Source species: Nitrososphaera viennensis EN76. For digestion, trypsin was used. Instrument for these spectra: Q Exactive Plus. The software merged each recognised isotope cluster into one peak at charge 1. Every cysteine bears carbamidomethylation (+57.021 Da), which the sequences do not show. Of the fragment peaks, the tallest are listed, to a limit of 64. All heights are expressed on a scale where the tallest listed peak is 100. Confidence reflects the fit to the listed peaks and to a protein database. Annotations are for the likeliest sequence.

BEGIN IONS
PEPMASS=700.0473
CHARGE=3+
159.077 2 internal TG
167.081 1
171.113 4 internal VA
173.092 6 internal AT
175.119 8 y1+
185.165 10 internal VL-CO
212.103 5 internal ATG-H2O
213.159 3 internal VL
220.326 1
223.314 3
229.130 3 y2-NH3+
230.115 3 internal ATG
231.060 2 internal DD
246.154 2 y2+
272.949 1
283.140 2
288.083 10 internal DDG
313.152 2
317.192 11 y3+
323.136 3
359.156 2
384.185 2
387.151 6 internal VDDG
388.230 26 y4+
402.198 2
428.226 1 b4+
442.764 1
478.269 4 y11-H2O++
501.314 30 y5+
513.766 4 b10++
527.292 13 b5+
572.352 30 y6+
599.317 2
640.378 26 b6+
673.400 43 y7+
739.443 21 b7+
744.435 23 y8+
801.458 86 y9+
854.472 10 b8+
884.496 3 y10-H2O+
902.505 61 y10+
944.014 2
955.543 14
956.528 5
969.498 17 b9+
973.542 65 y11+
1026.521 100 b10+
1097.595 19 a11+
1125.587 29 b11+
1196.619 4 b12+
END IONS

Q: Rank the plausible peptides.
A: GRDVVLVDDGVATGATAIAAAR
Conf.: 99%
Alternative assignments: nothing close

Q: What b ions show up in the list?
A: b4, b5, b6, b7, b8, b9, b10, b11 and b12.